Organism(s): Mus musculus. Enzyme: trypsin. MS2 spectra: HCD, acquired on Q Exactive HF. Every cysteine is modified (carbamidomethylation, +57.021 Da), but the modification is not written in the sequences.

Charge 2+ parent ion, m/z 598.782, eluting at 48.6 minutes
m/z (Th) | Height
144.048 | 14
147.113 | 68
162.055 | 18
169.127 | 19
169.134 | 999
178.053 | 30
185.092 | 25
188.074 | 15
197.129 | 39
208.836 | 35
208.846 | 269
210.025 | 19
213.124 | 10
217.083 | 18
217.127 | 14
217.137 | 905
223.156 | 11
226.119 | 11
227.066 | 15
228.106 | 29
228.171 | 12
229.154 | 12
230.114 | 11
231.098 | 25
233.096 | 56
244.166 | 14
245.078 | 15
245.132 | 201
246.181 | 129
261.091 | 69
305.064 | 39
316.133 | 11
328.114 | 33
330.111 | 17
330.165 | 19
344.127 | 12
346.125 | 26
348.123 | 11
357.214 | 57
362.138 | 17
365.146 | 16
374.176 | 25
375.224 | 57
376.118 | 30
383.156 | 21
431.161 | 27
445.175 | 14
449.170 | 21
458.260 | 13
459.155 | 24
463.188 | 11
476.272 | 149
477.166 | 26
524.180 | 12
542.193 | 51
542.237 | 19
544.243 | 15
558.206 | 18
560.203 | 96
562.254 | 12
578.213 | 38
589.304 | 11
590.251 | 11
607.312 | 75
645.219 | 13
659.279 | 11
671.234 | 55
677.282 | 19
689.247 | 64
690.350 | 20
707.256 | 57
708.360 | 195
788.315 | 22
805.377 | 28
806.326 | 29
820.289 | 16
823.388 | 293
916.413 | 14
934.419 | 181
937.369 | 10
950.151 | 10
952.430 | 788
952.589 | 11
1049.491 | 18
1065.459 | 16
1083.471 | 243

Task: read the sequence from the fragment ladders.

The precursor at m/z 598.782, charge 2+, has a neutral mass of 1195.549 Da.

In the y series, reading runs from the C-terminus and begins at water plus a proton (19.018):
y1 147.113: +128.095 = K
y2 246.181: +99.068 = V
y3 375.224: +129.043 = E
y4 476.272: +101.048 = T
y5 607.312: +131.040 = M
y6 708.360: +101.048 = T
y7 823.388: +115.028 = D
y8 952.430: +129.042 = E
y9 1083.471: +131.041 = M
Interval from the last y ion to the full peptide (MH+): 113.09 = L/I

b ions: N-terminus first, starting mass one proton (1.007):
b2 245.132: +244.125 = possibly F + P, or L/I + M (order not shown)
b3 374.176: +129.044 = E
b5 590.251: +216.075 = possibly D + T, or E + S (order not shown)

matched_peptide = LMEDTMTEVK; calculated_mass = 1195.546 Da. The steps do not tell L from I, so the letters chosen there are not shown by the ladders.

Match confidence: almost certain, 99%
What each peak is:
217.14	a2
952.43	y8
823.39	y7
1083.47	y9
245.13	b2
708.36	y6
934.42	y8-18
476.27	y4
246.18	y2
607.31	y5
261.09	ME internal
147.11	y1
357.21	y3-18
375.22	y3
233.10	TM internal
328.11	EDT-18 internal
376.12	MED internal
805.38	y7-18
477.17	MEDT internal
346.13	EDT internal
231.10	TE internal
374.18	b3
449.17	DTMT internal
690.35	y6-18
330.17	TEV internal
542.24	y9^2
217.08	DT internal
330.11	DTM-18 internal
362.14	MTE internal
1065.46	y9-18
227.07	ED-18 internal
245.08	ED internal
458.26	y4-18
562.25	a5
344.13	MTE-18 internal
228.17	y2-18
229.15	y2-17
590.25	b5
463.19	TMTE internal
348.12	DTM internal
589.30	y5-18